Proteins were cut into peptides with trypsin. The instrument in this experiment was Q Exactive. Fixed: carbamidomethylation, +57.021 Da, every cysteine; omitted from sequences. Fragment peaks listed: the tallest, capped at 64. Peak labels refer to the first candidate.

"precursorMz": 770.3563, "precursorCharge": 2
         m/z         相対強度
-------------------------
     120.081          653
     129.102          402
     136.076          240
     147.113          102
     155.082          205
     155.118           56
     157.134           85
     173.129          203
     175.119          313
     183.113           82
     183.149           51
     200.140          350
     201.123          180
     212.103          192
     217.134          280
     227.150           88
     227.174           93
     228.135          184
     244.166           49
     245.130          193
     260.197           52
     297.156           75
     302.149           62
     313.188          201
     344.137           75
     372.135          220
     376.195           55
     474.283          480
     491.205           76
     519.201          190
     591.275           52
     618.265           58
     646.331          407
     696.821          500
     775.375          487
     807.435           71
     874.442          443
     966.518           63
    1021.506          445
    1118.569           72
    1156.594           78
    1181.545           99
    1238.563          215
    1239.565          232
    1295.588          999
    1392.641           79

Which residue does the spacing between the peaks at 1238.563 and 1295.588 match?
The observed gap, 57.025, agrees with the residue mass of glycine (G), 57.021.

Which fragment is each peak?
175.12  y1 +R
474.28  y3 +WL
646.33  y5 +GD
775.38  y6 +E
874.44  y7 +V
1021.51  y8 +F
1181.55  y9 +C
591.28  y9^2
1238.56  y10 +G
1295.59  y11 +G
1392.64  y12 +P
696.82  y12^2
245.13  b2 +FP
302.15  b3 +G
519.20  b5 +GC
217.13  a2
491.21  a5
155.08  int PG
212.10  int PGG
372.14  int PGGC
120.08  Imm-F
1239.57  y10 iso1

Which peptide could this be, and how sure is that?
  FPGGCFVEGDWLR [0.99]

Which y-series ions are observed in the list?
y1, y3, y5, y6, y7, y8, y9, y10, y11 and y12.